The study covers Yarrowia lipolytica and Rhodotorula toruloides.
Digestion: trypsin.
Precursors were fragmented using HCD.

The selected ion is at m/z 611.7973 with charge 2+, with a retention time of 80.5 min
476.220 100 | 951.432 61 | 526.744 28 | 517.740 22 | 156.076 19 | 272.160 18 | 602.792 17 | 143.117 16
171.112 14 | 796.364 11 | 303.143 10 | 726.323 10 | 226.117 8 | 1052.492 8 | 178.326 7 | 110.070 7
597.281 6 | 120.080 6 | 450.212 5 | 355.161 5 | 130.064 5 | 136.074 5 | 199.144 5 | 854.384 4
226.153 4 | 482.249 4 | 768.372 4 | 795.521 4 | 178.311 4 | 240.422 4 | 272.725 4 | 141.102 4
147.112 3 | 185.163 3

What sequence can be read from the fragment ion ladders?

Converting the precursor at m/z 611.7973 (2+) to neutral mass gives 1221.580 Da.

y ions read from the C-terminal end; the starting point is water plus a proton (19.018):
y1 156.076: +137.058 = H
y2 303.143: +147.067 = F
y3 450.212: +147.069 = F
y4 597.281: +147.069 = F
y5 726.323: +129.042 = E
y6 854.384: +128.061 = Q
y7 951.432: +97.048 = P
y8 1052.492: +101.060 = T
Whole peptide (MH+) minus the last y ion: 170.10 = a gap that may be A + V, or G + L/I (this step gives no order)

b series from the N-terminal end, starting value H+ (1.007):
b2 171.112: +170.105 = a gap that may be A + V, or G + L/I (this step gives no order)
b3 272.160: +101.048 = T

Partial sequence: [gap 170.105]TPQEFFFH.

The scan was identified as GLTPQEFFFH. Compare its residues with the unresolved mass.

170.105 = GL (calculated 170.106)
Whole peptide: calculated 1221.582 Da, measured 1221.580.

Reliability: very strong, 99%
Peaks accounted for:
y1 156.076
y2 303.143
y3 450.212
y4 597.281
y5 726.323
y6 854.384
y7 951.432
y7 2+ 476.220
y8 1052.492
y8 2+ 526.744
b2 171.112
b3 272.160
y8-H2O 2+ 517.740
a2 143.117
prec-H2O 2+ 602.792
PQ internal 226.117
PQE internal 355.161
PQEFFF internal 796.364
immonium H 110.070
immonium F 120.080